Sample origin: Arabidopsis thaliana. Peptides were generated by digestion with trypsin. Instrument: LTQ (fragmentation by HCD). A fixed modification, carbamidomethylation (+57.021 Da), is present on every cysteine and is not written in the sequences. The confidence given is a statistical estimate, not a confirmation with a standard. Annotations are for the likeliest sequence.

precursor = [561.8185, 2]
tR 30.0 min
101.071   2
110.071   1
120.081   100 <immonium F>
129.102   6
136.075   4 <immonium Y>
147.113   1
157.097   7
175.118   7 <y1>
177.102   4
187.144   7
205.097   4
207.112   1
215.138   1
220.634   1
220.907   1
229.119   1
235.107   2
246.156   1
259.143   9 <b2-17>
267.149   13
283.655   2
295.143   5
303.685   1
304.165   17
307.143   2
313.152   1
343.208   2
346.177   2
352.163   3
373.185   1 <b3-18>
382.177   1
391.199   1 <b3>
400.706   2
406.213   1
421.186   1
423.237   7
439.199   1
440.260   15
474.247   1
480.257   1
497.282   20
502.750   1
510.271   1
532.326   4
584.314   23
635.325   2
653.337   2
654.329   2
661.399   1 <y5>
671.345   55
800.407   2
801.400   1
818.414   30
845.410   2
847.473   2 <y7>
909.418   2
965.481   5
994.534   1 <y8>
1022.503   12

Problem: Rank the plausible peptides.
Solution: KFDAPLIYR
Est. probability: 98%
Probable second peptide in the scan: VGFFSSGPPAR, 2+, precursor 561.29. Ions: 157.097 -> b2 | 246.156 -> y2 | 304.165 -> b3 | 343.208 -> y3 | 440.260 -> y4 | 497.282 -> y5 | 584.314 -> y6 | 671.345 -> y7 | 818.414 -> y8 | 965.481 -> y9 | 1022.503 -> y10